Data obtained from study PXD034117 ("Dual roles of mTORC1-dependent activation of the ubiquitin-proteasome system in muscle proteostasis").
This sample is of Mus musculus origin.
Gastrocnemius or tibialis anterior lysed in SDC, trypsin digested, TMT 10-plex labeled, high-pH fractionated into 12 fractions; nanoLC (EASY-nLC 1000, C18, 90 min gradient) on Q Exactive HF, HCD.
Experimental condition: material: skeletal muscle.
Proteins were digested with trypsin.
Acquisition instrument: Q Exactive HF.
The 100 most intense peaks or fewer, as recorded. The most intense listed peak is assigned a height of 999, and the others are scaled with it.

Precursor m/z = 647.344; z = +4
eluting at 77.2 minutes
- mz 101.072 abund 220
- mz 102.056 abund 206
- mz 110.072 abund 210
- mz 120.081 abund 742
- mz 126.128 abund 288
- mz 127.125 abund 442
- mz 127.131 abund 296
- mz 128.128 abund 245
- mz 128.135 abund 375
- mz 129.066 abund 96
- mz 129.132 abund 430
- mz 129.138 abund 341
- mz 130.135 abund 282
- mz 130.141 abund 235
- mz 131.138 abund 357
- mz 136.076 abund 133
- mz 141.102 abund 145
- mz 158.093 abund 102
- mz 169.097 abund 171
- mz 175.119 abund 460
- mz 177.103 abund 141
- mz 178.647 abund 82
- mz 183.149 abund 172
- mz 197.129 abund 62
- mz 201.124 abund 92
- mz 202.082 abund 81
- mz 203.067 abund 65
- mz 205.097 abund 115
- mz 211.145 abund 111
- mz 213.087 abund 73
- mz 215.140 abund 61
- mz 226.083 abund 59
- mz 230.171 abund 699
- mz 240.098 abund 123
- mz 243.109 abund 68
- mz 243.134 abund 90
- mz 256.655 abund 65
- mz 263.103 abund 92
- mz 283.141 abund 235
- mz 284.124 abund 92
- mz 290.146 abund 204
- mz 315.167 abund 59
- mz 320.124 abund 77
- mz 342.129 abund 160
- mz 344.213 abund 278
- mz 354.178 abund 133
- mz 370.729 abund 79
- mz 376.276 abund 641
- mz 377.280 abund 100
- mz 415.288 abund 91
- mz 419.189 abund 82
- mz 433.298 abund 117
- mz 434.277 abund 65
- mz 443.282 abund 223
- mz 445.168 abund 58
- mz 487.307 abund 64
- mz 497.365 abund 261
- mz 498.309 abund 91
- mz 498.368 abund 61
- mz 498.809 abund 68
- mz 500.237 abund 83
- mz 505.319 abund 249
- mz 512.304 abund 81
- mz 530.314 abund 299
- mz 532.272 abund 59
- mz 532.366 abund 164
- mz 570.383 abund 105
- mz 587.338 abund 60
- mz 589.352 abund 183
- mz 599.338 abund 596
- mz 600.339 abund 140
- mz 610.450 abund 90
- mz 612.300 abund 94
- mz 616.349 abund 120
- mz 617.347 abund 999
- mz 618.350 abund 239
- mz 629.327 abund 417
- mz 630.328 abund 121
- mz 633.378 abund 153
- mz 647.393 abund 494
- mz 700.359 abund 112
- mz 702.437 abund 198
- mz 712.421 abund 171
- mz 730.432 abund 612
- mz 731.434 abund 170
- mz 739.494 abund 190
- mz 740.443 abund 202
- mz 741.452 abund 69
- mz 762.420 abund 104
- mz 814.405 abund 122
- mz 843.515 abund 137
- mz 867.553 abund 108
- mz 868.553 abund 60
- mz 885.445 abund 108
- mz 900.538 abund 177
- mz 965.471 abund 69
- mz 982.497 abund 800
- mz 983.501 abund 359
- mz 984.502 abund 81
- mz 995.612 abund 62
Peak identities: b4 at 617.347 | y9 at 982.497 | F immonium at 120.081 | tag ion at 230.171 | b5 at 730.432 | b4-H2O at 599.338 | y1 at 175.119 | reporter ion at 127.125 | reporter ion at 129.132 | y5 at 629.327 | reporter ion at 128.135 | y9 isotope at 983.501 | reporter ion at 131.138 | reporter ion at 129.138 | b3 at 530.314 | reporter ion at 127.131 | reporter ion at 126.128 | reporter ion at 130.135 | b1 at 344.213 | reporter ion at 128.128 | b4 isotope at 618.350 | PAN internal at 283.141 | reporter ion at 130.141 | b2 at 443.282 | Q immonium at 101.072 | E immonium at 102.056 | y2 at 290.146 | a5 at 702.437 | a4 at 589.352 | b7 at 900.538 | LP-CO internal at 183.149 | PA internal at 169.097 | b5-H2O at 712.421 | b5 isotope at 731.434 | PA-CO internal at 141.102 | GF-CO internal at 177.103 | b4-H2O isotope at 600.339 | b6 at 843.515 | PANA internal at 354.178 | y7 at 814.405 | y5 isotope at 630.328 | GF internal at 205.097 | y6 at 700.359 | LP internal at 211.145 | y8 at 885.445 | y1-NH3 at 158.093 | y5-NH3 at 612.300 | SI internal at 201.124 | FD internal at 263.103 | a2 at 415.288 | IE internal at 243.134 | y3 at 419.189 | y9 2nd isotope at 984.502 | b3-H2O at 512.304 | SN internal at 202.082 | GFD internal at 320.124 | y9-NH3 at 965.471 | NQ internal at 243.109 | DS internal at 203.067 | IE-CO internal at 215.140 | y4 at 532.272 | y5(2+) at 315.167 | DSNQ internal at 445.168
Sequence: [TMT6plex]-NVSSILGFDSNQLPANAPIEDR, probability 99%
PTMs: a TMT 6/10/11-plex tag on the N-terminus
Matched intensity: 75%
Backbone bonds with an ion: 16 of 21
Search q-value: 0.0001
From protein: [Pyruvate dehydrogenase [acetyl-transferring]]-phosphatase 1, mitochondrial (Pdp1, Q3UV70)
Position in protein: 105-126
Species: Mus musculus
Residues whose order the peaks leave open: F8-L13